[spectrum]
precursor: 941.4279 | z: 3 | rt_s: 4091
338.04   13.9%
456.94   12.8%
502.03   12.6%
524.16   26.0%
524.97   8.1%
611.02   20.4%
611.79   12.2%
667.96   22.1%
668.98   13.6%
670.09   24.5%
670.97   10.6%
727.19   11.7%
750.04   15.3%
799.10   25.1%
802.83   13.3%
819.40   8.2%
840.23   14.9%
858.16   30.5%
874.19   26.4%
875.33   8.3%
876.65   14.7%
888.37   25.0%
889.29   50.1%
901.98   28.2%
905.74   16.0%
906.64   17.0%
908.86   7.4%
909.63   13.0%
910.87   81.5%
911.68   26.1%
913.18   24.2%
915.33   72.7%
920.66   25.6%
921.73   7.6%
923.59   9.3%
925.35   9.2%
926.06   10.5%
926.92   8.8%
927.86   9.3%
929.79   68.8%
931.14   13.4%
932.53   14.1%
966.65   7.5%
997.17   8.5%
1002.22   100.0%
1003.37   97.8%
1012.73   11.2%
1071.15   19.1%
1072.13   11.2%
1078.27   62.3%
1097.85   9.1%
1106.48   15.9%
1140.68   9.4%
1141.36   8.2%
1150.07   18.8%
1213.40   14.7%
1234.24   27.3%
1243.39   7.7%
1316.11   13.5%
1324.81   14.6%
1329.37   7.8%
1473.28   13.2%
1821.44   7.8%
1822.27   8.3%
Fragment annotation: [(338.04, "y2"), (456.94, "y7^2"), (502.03, "b3"), (611.02, "y4"), (667.96, "y5"), (670.09, "b5"), (670.97, "b5 M+1"), (727.19, "b6"), (799.10, "y6"), (802.83, "b14-18^2"), (874.19, "b7"), (875.33, "b7 M+1"), (876.65, "b15^2"), (910.87, "y16^2"), (913.18, "y7"), (966.65, "y17-17^2"), (997.17, "y8-17"), (1002.22, "b8"), (1012.73, "b18^2"), (1071.15, "y9"), (1072.13, "y9 M+1"), (1078.27, "b19^2"), (1106.48, "b20^2"), (1150.07, "b21^2"), (1243.39, "b22^2"), (1324.81, "b23^2"), (1329.37, "y11"), (1473.28, "y13")]
Call: [+229.1629]-ANSPAGFQPSYGSEEGTNMGSWYR [99%]
Mods: a TMT 6/10/11-plex tag on the N-terminus; Monoisotopic mass: 2821.2605 Da; Precursor error: +0.5 ppm; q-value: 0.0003; From protein: G-protein coupled receptor-associated sorting protein 1 (Gprasp1, Q5U4C1); Protein positions: 151-174; Precursor neutral mass: 2821.262 Da; Residues whose order the peaks leave open: A1-S3, P4-A5, P9-Y11, G12-S13, G16-T17

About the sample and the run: The biological source of the sample is Mus musculus. Enzymatic digestion was performed using trypsin. Fragmentation method: CID. The fragment scans are low resolution (about ±0.5 m/z).